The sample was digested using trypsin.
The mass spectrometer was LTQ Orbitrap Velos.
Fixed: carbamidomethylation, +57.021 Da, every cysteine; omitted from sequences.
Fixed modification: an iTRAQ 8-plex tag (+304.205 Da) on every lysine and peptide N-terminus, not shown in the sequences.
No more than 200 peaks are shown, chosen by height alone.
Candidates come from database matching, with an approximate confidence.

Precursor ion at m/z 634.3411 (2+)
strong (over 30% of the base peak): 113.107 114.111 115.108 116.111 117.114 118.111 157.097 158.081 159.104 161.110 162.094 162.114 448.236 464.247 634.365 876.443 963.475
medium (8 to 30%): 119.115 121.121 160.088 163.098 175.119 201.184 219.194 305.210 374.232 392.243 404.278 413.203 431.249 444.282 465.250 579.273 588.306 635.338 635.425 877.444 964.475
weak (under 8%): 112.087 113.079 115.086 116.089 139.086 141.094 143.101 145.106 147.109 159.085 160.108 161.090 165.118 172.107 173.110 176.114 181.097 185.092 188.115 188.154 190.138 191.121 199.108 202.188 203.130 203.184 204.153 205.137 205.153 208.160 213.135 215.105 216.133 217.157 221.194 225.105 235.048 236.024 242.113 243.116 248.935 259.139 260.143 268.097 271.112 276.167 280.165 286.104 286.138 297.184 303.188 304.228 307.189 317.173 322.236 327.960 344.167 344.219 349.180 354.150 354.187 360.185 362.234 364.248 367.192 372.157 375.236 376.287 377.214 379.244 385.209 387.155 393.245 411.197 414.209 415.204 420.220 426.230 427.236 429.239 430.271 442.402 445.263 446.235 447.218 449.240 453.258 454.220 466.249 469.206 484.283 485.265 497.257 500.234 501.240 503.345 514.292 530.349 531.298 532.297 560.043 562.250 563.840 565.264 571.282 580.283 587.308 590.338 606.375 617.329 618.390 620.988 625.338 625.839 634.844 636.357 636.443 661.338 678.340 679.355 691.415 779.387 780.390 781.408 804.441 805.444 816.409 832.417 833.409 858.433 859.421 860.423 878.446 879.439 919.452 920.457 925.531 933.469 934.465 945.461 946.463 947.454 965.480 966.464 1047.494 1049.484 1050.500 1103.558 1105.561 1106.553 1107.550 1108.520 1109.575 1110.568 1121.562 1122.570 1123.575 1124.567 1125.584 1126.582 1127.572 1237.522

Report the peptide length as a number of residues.
Peptide length = 9 residues.

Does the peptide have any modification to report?
Modifications to report: none.

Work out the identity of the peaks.
ion	m/z
y1	175.12
y2	276.17
y3	377.21
y4	464.25
y5	579.27
y6	678.34
y7	779.39
y8	876.44
b1	392.24
b3	590.34
b5	804.44
y2-NH3	259.14
y3-NH3	360.19
y4-H2O	446.24
y4-NH3	447.22
y5-NH3	562.25
y8-H2O	858.43
y8-NH3	859.42
a1	364.25
precursor-H2O^2+	625.34
PTVD internal	413.20
PTVDS internal	500.23
imm R-NH3	112.09
cleaved tag	305.21
reporter	113.11
reporter	114.11
reporter	115.11
reporter	116.11
reporter	117.11
reporter	118.11
reporter	119.12
reporter	121.12
y2-NH3 13C	260.14
b1 13C	393.25
PTVD internal 13C	414.21
y4 13C	465.25
y4 13C2	466.25
PTVDS internal 13C	501.24
precursor-H2O^2+ 13C	625.84
y7 13C	780.39
b5 13C	805.44
y8-NH3 13C	860.42
y8 13C	877.44
y8 13C2	878.45

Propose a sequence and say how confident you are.
1. SPTVDSTTR | very high

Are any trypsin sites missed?
None present.

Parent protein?
Iron starvation induced protein (ISIP1, B7GA90), residues 160 to 168.